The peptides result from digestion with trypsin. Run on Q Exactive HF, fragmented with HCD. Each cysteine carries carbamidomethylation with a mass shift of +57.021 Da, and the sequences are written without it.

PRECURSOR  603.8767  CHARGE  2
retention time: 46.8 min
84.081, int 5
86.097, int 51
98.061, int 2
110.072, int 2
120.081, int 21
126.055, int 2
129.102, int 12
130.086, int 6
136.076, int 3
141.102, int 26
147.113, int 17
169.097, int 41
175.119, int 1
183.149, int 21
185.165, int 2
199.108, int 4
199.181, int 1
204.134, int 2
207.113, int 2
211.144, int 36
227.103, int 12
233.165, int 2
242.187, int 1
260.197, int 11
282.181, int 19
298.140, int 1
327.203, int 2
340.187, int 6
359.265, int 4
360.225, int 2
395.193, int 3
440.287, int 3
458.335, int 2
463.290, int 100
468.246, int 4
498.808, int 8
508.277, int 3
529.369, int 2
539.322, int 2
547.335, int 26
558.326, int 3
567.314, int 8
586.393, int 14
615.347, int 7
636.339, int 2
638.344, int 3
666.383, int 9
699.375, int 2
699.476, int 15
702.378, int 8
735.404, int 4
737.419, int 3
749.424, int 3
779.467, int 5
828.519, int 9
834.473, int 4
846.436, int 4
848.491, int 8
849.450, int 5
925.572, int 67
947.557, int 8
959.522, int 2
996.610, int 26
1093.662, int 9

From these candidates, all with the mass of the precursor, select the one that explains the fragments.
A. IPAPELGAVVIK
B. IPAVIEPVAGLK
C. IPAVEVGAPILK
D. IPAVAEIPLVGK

IPAPELGAVVIK, option A. Counting the matched b and y ions gives 20 for A, 11 for B, 14 for C and 10 for D.

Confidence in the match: confident, 99%
Marked peaks:
imm(K-NH3)	84.081
imm(L/I)	86.097
y1-H2O	129.102
y1-NH3	130.086
int PA-CO	141.102
y1	147.113
int PA	169.097
a2	183.149
int PE-CO	199.108
b2	211.144
int PE	227.103
y2-H2O	242.187
y2	260.197
b3	282.181
int APE	298.140
int GAVV	327.203
int PEL	340.187
y3	359.265
int PAPE	395.193
y4	458.335
y9++	463.290
int PELGA	468.246
y10++	498.808
b5	508.277
y5	529.369
y11++	547.335
int PELGAV	567.314
y6	586.393
y7	699.476
b8	749.424
y8	828.519
b9	848.491
y9	925.572
b10	947.557
y10	996.610
y11	1093.662